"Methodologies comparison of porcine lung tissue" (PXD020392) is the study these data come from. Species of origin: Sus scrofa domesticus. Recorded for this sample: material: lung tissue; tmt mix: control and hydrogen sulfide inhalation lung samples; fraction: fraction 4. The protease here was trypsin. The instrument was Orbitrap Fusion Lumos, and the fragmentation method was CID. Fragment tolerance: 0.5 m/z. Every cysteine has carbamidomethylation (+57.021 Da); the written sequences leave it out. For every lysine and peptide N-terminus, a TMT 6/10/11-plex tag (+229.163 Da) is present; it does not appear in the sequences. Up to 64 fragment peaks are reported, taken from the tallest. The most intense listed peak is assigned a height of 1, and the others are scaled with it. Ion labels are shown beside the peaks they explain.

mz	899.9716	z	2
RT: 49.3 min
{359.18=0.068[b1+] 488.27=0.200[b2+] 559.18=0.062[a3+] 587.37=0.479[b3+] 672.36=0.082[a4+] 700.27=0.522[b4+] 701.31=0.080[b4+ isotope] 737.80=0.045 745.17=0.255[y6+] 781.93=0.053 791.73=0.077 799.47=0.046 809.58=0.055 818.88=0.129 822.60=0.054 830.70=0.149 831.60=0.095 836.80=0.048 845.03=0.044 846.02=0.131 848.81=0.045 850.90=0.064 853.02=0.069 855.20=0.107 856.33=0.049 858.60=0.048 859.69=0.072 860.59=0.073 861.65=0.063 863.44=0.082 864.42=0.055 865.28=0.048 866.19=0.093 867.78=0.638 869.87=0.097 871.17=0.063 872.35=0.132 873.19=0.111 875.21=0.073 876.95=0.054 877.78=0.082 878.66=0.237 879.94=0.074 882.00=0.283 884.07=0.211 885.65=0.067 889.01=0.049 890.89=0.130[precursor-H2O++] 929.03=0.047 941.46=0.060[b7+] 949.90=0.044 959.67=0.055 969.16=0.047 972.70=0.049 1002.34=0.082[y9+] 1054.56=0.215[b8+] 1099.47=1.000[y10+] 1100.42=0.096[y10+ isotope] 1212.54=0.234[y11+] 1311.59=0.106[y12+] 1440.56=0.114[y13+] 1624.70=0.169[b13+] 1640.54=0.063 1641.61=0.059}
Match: EEVIPSGIPQTEDR
Estimated probability: 99%
Mods: only the fixed ones | Calculated monoisotopic mass: 1797.9311 Da | Precursor mass error: -1.4 ppm | Explained intensity: 48% | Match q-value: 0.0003